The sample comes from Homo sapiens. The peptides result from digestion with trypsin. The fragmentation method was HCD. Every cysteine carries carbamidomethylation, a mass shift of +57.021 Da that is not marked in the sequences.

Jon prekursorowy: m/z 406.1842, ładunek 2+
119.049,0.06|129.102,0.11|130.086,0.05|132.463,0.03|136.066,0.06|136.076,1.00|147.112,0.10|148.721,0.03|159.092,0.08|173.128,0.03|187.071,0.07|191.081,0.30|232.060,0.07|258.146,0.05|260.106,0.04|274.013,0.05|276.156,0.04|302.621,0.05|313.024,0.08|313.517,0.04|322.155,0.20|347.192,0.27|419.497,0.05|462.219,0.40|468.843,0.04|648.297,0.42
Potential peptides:
  YWDAEK, probability 99%
Modifications: none; Chemical formula: C38H50N8O12; Calculated mass: 810.3548 Da; Intensity explained: 75%; Taxon: Homo sapiens; Stretches of unproven order: none
Peaks accounted for: y1-H2O = 129.102 | y1-NH3 = 130.086 | imm(Y) = 136.076 | y1 = 147.112 | imm(W) = 159.092 | internal-DA = 187.071 | y2-H2O = 258.146 | y2 = 276.156 | a2 = 322.155 | y3 = 347.192 | y4 = 462.219 | y5 = 648.297